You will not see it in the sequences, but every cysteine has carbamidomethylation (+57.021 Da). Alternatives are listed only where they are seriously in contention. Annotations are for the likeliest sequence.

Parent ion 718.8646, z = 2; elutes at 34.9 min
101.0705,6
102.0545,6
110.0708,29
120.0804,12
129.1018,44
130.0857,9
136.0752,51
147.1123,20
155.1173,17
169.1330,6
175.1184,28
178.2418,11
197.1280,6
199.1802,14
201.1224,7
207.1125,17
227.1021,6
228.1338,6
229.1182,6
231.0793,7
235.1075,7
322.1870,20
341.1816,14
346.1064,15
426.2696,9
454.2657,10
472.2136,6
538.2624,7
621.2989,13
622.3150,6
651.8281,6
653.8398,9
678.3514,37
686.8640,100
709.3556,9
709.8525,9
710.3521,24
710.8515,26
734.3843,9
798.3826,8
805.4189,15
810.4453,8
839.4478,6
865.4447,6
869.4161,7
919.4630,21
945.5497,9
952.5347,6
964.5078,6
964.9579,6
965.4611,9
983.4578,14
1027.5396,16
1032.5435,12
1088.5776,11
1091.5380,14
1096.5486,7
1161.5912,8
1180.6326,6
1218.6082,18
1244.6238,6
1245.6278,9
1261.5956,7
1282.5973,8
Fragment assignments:
102.0545,immonium E
120.0804,immonium F
155.1173,b1
175.1184,y1
322.1870,y2
341.1816,b3
426.2696,a4
454.2657,b4
538.2624,y4
621.2989,y5-64
622.3150,b6-17
686.8640,precursor-64^2
709.8525,precursor-18^2
710.3521,precursor-17^2
710.8515,precursor-17^2 M+1
734.3843,y6-64
798.3826,y6
805.4189,y7-64
869.4161,y7
919.4630,y8-64
965.4611,y8-18
983.4578,y8
1032.5435,y9-64
1096.5486,y9
1161.5912,y10-64
1218.6082,y11-64
1282.5973,y11
Putative peptide: [Delta:H(2)C(2)]-KGEINALM[Oxidation]SEFR
ID confidence: moderate
Alternative assignments: -
Observed mass: 1435.715 Da

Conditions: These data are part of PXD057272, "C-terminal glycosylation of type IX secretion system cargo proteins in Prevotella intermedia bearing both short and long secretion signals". In terms of species, the sample is from Prevotella intermedia ATCC 25611 = DSM 20706. Conditions of this sample: strain: ATCC 25611; medium: brain-heart infusion and tryptic soy broth with hemin, vitamin K and cysteine; time: 24 h growth. Protein cleavage by trypsin. MS instrument: Orbitrap Fusion Lumos.